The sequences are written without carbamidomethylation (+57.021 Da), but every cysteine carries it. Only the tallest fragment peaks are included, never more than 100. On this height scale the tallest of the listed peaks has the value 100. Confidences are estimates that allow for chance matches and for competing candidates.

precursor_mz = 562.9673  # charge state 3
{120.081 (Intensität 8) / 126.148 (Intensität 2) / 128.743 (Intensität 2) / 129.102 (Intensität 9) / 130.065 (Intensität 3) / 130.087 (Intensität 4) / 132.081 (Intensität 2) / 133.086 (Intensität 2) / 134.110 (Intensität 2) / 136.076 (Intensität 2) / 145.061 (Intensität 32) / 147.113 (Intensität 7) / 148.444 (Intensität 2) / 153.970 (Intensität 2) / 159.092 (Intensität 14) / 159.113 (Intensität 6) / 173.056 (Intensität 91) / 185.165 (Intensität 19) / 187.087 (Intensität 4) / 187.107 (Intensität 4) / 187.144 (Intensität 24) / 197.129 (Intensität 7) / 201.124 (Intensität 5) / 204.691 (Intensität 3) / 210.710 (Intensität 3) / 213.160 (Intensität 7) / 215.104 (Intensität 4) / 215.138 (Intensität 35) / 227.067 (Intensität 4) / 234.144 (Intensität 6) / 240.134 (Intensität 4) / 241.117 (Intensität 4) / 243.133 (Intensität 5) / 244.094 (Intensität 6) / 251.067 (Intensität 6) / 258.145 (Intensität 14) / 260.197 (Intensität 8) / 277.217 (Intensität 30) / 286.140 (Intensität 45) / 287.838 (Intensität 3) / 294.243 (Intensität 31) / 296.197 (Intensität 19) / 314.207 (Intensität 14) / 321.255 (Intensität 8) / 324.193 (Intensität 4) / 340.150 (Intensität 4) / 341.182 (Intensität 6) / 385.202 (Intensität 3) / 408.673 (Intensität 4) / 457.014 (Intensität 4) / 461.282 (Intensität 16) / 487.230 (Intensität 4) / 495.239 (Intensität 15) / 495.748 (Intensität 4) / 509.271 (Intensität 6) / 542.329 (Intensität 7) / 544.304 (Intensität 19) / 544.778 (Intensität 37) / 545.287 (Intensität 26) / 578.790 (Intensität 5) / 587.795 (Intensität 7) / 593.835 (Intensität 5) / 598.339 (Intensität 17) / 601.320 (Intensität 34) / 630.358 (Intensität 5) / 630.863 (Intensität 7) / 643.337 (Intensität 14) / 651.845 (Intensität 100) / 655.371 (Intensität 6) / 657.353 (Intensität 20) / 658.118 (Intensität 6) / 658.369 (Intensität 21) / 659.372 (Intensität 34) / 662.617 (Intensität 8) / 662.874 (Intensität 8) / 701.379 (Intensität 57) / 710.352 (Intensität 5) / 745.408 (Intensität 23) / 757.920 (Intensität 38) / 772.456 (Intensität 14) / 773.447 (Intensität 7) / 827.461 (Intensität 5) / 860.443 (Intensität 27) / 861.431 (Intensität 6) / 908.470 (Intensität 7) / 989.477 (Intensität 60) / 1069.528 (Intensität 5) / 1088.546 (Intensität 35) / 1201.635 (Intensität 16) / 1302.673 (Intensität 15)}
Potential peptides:
- [Carbamyl]-EIVTLVEDFHRASK, 99%
Calculated monoisotopic mass: 1685.8737 Da
Precursor mass error: +3.8 ppm
Share of listed intensity explained: 67%
Protein's organism: Homo sapiens
Ions assigned:
y_1: 147.113
y_2: 234.144
y_4: 461.282
y_5: 598.339
y_6: 745.408
y_7: 860.443
y_8: 989.477
y_8++: 495.239
y_9: 1088.546
y_9++: 544.778
y_10: 1201.635
y_10++: 601.320
y_11: 1302.673
y_11++: 651.845
y_12++: 701.379
y_13++: 757.920
b_1: 173.056
b_2: 286.140
b_3: 385.202
b_7: 827.461
y_1-H2O: 129.102
y_1-NH3: 130.087
y_11-NH3++: 643.337
a_1: 145.061
a_2: 258.145
internal IV-CO: 185.165
internal TL-CO: 187.144
internal TL-H2O: 197.129
internal VT: 201.124
internal IV: 213.160
internal TL: 215.138
internal IVT-H2O: 296.197
internal IVT: 314.207
immonium F: 120.081

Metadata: Sample: Homo sapiens. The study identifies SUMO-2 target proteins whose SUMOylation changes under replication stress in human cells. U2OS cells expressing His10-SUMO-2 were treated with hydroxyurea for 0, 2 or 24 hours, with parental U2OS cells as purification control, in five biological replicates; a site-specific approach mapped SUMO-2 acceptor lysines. The sample: strain: U2OS; treatment: hydroxyurea; time: 2 h; extract: His10-SUMO-2 conjugate purification (denaturing). The proteins had been digested by trypsin. Fragment ions were generated by HCD.